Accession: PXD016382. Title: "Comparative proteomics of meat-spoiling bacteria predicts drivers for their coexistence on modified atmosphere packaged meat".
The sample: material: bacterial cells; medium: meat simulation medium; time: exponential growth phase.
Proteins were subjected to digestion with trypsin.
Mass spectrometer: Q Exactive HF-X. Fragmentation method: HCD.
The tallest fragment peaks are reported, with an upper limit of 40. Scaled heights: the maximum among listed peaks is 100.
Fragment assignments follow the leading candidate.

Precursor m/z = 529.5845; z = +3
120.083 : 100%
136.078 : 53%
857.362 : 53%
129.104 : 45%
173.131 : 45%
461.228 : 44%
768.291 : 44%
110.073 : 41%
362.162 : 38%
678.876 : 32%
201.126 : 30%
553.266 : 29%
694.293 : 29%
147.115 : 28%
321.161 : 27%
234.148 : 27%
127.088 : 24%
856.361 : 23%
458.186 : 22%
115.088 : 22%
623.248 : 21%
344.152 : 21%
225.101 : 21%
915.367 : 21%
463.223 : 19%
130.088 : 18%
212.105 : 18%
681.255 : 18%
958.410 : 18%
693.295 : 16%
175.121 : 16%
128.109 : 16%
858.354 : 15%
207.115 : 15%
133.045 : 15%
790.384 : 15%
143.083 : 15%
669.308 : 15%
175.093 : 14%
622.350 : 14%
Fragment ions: y1 +K 147.12, y4 +EAN 461.23, y8 790.38, b5 669.31, y1-NH3 130.09, imm. F 120.08, imm. Y 136.08
Best candidate: SDRYFQGGTNEANK (about even)